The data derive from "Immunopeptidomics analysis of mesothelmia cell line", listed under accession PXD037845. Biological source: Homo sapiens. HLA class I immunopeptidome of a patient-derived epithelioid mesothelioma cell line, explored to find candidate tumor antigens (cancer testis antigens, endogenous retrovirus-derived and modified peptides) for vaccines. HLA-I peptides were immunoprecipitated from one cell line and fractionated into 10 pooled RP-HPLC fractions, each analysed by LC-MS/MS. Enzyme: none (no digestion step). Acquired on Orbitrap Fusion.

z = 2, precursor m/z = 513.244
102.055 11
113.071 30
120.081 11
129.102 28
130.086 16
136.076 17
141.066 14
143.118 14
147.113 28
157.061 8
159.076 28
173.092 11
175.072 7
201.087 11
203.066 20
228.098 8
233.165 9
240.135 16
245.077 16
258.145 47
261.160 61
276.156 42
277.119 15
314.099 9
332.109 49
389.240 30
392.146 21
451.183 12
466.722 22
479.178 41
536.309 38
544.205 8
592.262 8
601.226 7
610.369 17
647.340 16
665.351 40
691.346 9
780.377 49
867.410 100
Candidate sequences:
#1 GTSDEFIEK (prob. 0.99)
Modified residues: none | Calculated mass: 1024.4713 Da | Share of listed intensity explained: 80% | Bonds covered: 7 of 8 | Source protein: Sorting nexin-11 (SNX11, Q9Y5W9) | Organism: Homo sapiens | Observed mass: 1024.473 Da
Fragment annotation:
m/z 102.055: E immonium
m/z 120.081: F immonium
m/z 129.102: y1-H2O
m/z 130.086: y1-NH3
m/z 141.066: b2-H2O
m/z 147.113: y1
m/z 159.076: b2
m/z 175.072: internal SD-CO
m/z 203.066: internal SD
m/z 228.098: b3-H2O
m/z 233.165: internal FI-CO
m/z 245.077: internal DE
m/z 258.145: y2-H2O
m/z 261.160: internal FI
m/z 276.156: y2
m/z 277.119: internal EF
m/z 314.099: internal SDE-H2O
m/z 332.109: internal SDE
m/z 389.240: y3
m/z 392.146: internal DEF
m/z 479.178: internal SDEF
m/z 536.309: y4
m/z 647.340: y5-H2O
m/z 665.351: y5
m/z 780.377: y6
m/z 867.410: y7